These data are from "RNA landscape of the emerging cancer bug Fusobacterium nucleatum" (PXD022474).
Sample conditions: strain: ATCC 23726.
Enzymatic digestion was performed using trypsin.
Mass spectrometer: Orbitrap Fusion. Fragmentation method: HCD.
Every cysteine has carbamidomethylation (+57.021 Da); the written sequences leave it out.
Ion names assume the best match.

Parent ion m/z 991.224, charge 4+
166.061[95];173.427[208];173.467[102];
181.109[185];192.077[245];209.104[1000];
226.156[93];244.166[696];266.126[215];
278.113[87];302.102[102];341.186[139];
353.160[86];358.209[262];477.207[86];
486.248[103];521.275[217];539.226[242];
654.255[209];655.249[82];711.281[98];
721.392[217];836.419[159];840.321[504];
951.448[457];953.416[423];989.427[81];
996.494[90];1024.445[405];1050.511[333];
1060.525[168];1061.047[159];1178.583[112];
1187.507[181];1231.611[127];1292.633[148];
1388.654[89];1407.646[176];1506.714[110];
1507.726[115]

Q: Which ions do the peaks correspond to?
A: 244.166 [y2 +PK], 358.209 [y3 +N], 521.275 [y4 +Y], 721.392 [y6 +TV], 836.419 [y7 +D], 951.448 [y8 +D], 1050.511 [y9 +V], 1178.583 [y10 +Q], 1292.633 [y11 +N], 1407.646 [y12 +D], 1506.714 [y13 +V], 996.494 [y17++], 1060.525 [y18++ +K], 209.104 [b2 +AH], 266.126 [b3 +G], 353.160 [b4 +S], 539.226 [b6 +GE], 654.255 [b7 +N[Deamidated]], 711.281 [b8 +G], 840.321 [b9 +E], 953.416 [b10 +I], 477.207 [b10++], 1024.445 [b11 +A], 1187.507 [b12 +Y], 226.156 [y2-H2O], 341.186 [y3-NH3], 181.109 [a2], 278.113 [int. YN], 302.102 [int. GEN[Deamidated]], 1507.726 [y13 iso1]

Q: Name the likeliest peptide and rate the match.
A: AHGSGEN[Deamidated]GEIAYNSLNNIKEEVKVDNQVDDTVYNPK
Confidence: 98%
Lower-ranked matches: none in contention

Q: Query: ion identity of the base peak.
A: m/z 209.104 = b2; the first 2 residues (AH), charge 1+.

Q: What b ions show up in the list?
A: b2, b3, b4, b6, b7, b8, b9, b10, b11 and b12.

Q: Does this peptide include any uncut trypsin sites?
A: Missed sites: 2, after K19 and K23.